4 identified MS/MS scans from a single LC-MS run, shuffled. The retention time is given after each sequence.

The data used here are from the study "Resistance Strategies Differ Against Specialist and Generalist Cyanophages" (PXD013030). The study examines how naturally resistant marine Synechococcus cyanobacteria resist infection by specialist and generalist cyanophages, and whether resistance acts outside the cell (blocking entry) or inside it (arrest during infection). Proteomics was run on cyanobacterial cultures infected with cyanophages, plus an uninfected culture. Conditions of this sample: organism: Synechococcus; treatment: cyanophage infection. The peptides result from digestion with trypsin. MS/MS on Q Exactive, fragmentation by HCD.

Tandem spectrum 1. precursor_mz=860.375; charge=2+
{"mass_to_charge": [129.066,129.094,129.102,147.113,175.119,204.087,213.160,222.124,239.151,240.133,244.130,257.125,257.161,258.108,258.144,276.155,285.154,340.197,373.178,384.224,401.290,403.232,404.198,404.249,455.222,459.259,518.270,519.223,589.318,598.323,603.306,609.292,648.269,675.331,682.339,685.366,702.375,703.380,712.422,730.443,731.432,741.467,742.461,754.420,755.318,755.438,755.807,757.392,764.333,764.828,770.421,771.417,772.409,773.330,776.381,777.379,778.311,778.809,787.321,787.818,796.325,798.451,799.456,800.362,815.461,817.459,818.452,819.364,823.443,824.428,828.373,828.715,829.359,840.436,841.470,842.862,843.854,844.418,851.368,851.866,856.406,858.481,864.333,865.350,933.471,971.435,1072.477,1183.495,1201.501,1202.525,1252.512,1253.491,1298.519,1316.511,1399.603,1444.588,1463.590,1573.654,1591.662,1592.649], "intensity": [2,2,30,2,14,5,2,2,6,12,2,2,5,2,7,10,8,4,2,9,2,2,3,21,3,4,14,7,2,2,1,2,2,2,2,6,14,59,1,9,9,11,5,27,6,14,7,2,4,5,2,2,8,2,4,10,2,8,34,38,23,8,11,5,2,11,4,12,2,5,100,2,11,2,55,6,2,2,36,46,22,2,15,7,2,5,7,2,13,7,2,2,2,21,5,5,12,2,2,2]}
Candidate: KQM[Oxidation]DETDSSYDKEK 99%
What each peak is: 147.113 = y1 | 276.155 = y2 | 404.249 = y3 | 682.339 = y5 | 856.406 = y7 | 971.435 = y8 | 1072.477 = y9 | 1463.590 = y12 | 1591.662 = y13 | 796.325 = y13^2 | 257.161 = b2 | 404.198 = b3 | 519.223 = b4 | 648.269 = b5 | 864.333 = b7 | 1316.511 = b11 | 1444.588 = b12 | 1573.654 = b13 | 787.321 = b13^2 | 129.102 = y1-18 | 258.144 = y2-18 | 1399.603 = y12-64 | 764.333 = y13-64^2 | 787.818 = y13-17^2 | 239.151 = b2-18 | 240.133 = b2-17 | 340.197 = b3-64 | 455.222 = b4-64 | 1252.512 = b11-64 | 778.311 = b13-18^2 | 778.809 = b13-17^2 | 828.373 = p-64^2 | 851.368 = p-18^2 | 851.866 = p-17^2 | 373.178 = internal-DKE | 764.828 = y13-64^2+i | 865.350 = b7+i | 1592.649 = y13+i
Eluted at 42.9 min

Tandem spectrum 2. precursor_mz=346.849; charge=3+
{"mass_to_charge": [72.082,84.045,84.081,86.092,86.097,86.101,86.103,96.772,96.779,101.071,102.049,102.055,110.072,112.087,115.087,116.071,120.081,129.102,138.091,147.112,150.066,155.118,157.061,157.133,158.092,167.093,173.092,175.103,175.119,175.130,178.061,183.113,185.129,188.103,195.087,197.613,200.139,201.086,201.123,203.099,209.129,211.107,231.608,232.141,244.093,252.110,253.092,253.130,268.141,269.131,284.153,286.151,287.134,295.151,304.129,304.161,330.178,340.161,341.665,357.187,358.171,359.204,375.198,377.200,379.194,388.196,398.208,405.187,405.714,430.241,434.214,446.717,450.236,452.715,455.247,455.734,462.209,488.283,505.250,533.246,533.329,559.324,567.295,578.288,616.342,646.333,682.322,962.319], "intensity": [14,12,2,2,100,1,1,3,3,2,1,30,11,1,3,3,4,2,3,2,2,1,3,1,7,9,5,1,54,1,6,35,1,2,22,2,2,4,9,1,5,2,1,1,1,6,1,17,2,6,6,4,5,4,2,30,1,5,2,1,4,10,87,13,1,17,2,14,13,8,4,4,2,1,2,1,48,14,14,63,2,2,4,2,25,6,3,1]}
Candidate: EVGHGALAER 99%
What each peak is: 175.119 = y1 | 304.161 = y2 | 375.198 = y3 | 188.103 = y3^2 | 488.283 = y4 | 559.324 = y5 | 616.342 = y6 | 377.200 = y7^2 | 405.714 = y8^2 | 455.247 = y9^2 | 158.092 = y1-17 | 286.151 = y2-18 | 287.134 = y2-17 | 357.187 = y3-18 | 358.171 = y3-17 | 211.107 = b2-18 | 405.187 = b4-18 | 203.099 = b4-18^2 | 462.209 = b5-18 | 231.608 = b5-18^2 | 533.246 = b6-18 | 646.333 = b7-18 | 102.055 = a1 | 201.123 = a2 | 157.133 = internal-AL-28 | 167.093 = internal-GH-28 | 173.092 = internal-AE-28 | 185.129 = internal-AL | 195.087 = internal-GH | 201.086 = internal-AE | 252.110 = internal-GHG | 72.082 = immonium V | 84.045 = immonium E-18 | 86.097 = immonium L/I | 110.072 = immonium H | 112.087 = immonium R-17
Eluted at 50.1 min

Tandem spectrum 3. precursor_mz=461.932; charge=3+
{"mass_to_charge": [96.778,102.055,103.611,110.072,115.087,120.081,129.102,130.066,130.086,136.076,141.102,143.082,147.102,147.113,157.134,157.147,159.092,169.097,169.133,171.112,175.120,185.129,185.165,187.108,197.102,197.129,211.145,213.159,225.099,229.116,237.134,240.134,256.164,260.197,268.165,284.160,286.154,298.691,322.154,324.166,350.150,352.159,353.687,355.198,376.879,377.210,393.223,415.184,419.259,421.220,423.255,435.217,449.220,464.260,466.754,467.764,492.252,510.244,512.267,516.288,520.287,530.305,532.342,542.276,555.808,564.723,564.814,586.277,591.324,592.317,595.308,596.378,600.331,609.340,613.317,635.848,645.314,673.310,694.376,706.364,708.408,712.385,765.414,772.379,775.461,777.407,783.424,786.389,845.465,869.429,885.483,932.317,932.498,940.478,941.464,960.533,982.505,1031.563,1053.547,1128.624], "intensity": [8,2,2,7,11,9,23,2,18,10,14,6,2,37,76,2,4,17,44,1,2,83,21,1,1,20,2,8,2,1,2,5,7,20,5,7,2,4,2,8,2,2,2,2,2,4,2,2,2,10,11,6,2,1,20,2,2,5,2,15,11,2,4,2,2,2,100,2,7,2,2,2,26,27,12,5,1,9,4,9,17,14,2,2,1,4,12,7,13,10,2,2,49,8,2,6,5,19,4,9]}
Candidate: LAAPVSHVWYLK 99%
What each peak is: 147.113 = y1 | 260.197 = y2 | 609.340 = y4 | 708.408 = y5 | 845.465 = y6 | 932.498 = y7 | 466.754 = y7^2 | 1031.563 = y8 | 516.288 = y8^2 | 1128.624 = y9 | 564.814 = y9^2 | 376.879 = y9^3 | 600.331 = y10^2 | 635.848 = y11^2 | 185.129 = b2 | 256.164 = b3 | 129.102 = y1-18 | 130.086 = y1-17 | 592.317 = y4-17 | 555.808 = y9-18^2 | 591.324 = y10-18^2 | 157.134 = a2 | 115.087 = internal-AA-28 | 141.102 = internal-AP-28 | 143.082 = internal-AA | 169.097 = internal-AP | 169.133 = internal-PV-28 | 187.108 = internal-VS | 197.102 = internal-SH-28 | 197.129 = internal-PV | 225.099 = internal-SH | 237.134 = internal-HV | 240.134 = internal-AAP | 268.165 = internal-APV | 284.160 = internal-PVS | 286.154 = internal-VW | 322.154 = internal-WY-28 | 324.166 = internal-VSH | 350.150 = internal-WY | 355.198 = internal-APVS | 421.220 = internal-PVSH | 449.220 = internal-VWY | 510.244 = internal-SHVW | 520.287 = internal-PVSHV | 586.277 = internal-HVWY | 706.364 = internal-PVSHVW | 110.072 = immonium H | 136.076 = immonium Y | 159.092 = immonium W
Eluted at 137.6 min

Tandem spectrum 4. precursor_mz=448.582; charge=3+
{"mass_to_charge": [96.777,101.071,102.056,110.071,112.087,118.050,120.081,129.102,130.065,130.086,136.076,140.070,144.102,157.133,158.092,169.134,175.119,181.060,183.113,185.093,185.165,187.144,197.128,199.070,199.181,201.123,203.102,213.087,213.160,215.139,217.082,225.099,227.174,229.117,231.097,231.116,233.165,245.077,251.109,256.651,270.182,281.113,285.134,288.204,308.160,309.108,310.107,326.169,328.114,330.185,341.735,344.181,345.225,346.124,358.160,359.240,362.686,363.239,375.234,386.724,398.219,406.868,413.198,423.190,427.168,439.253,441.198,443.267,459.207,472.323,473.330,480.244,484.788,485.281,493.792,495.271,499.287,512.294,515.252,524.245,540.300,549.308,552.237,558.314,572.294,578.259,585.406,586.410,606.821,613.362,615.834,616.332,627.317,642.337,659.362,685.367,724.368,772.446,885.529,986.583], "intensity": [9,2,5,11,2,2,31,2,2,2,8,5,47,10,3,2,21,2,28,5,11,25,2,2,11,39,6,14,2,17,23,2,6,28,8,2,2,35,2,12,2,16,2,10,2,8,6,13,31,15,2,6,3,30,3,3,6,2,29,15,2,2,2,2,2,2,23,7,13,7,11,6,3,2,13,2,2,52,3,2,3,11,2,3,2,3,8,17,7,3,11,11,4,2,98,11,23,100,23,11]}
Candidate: LDETIIFHSLR 99%
What each peak is: 175.119 = y1 | 288.204 = y2 | 375.234 = y3 | 512.294 = y4 | 256.651 = y4^2 | 659.362 = y5 | 330.185 = y5^2 | 772.446 = y6 | 386.724 = y6^2 | 885.529 = y7 | 443.267 = y7^2 | 986.583 = y8 | 493.792 = y8^2 | 558.314 = y9^2 | 615.834 = y10^2 | 229.117 = b2 | 358.160 = b3 | 459.207 = b4 | 572.294 = b5 | 685.367 = b6 | 158.092 = y1-17 | 495.271 = y4-17 | 642.337 = y5-17 | 484.788 = y8-18^2 | 485.281 = y8-17^2 | 549.308 = y9-18^2 | 606.821 = y10-18^2 | 441.198 = b4-18 | 201.123 = a2 | 187.144 = internal-TI-28 | 197.128 = internal-TI-18 | 199.181 = internal-II-28 | 203.102 = internal-ET-28 | 213.087 = internal-ET-18 | 215.139 = internal-TI | 217.082 = internal-DE-28 | 225.099 = internal-HS | 227.174 = internal-II | 231.097 = internal-ET | 245.077 = internal-DE | 285.134 = internal-FH | 326.169 = internal-ETI-18 | 328.114 = internal-DET-18 | 344.181 = internal-ETI | 346.124 = internal-DET | 398.219 = internal-IFH | 102.056 = immonium E | 110.071 = immonium H | 112.087 = immonium R-17 | 120.081 = immonium F | 616.332 = y10^2+i
Eluted at 155.1 min